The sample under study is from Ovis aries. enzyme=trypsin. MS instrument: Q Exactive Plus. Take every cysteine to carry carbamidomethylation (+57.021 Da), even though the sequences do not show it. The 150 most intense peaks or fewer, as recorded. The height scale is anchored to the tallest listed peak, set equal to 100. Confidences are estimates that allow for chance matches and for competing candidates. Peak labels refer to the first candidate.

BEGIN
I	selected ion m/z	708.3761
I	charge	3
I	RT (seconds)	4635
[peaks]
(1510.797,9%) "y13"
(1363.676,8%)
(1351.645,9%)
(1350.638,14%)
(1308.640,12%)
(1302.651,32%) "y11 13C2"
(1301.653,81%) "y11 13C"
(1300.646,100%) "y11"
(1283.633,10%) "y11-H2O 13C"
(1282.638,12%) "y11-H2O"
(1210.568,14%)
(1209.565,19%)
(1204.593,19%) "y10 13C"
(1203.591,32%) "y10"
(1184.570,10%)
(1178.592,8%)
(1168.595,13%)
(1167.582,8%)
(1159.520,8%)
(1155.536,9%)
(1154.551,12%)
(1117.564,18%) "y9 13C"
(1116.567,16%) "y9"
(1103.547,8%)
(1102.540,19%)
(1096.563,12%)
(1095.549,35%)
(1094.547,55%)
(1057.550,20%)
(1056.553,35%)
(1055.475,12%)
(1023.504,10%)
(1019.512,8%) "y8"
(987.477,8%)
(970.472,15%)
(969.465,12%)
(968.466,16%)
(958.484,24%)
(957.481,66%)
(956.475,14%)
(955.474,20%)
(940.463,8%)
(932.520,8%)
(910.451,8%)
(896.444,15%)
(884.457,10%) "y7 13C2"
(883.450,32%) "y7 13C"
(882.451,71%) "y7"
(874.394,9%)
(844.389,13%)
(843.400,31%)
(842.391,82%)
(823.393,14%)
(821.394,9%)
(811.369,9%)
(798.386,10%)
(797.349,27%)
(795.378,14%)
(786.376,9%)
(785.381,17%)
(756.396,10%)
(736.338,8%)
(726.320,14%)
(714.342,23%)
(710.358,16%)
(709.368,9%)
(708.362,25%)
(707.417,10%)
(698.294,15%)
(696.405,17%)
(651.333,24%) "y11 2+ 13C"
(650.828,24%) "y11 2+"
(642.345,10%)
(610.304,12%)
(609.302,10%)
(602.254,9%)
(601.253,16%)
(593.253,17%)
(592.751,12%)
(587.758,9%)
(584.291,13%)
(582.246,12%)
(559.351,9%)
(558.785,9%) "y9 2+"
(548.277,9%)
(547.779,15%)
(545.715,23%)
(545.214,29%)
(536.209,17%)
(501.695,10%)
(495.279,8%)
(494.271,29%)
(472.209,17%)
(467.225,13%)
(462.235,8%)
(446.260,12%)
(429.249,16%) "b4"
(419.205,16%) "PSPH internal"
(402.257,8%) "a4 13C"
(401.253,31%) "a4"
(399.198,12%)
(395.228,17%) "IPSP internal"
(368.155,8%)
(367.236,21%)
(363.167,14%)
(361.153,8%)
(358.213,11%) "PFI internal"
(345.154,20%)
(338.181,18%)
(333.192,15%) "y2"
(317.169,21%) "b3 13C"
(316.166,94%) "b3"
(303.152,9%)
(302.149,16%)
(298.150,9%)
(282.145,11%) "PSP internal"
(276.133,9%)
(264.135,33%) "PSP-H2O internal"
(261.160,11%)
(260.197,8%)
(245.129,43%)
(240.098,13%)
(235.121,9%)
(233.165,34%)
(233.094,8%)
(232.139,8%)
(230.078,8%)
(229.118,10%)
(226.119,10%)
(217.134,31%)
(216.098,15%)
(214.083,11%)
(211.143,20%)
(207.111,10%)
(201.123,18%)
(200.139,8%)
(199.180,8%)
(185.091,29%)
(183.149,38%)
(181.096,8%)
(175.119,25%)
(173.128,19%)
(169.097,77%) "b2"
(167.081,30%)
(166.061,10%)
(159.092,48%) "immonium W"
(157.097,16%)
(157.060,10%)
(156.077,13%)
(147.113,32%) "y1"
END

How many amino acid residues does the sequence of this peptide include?
It has 19 residues.

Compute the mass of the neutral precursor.
Subtract 1.00728 from the m/z and multiply the result by 3: 2122.106 Da.

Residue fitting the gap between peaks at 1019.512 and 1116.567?
A difference of 97.055 is observed; it matches proline (P), residue mass 97.053.

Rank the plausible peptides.
APFIPSPIPSPHPAYAFWK 0.99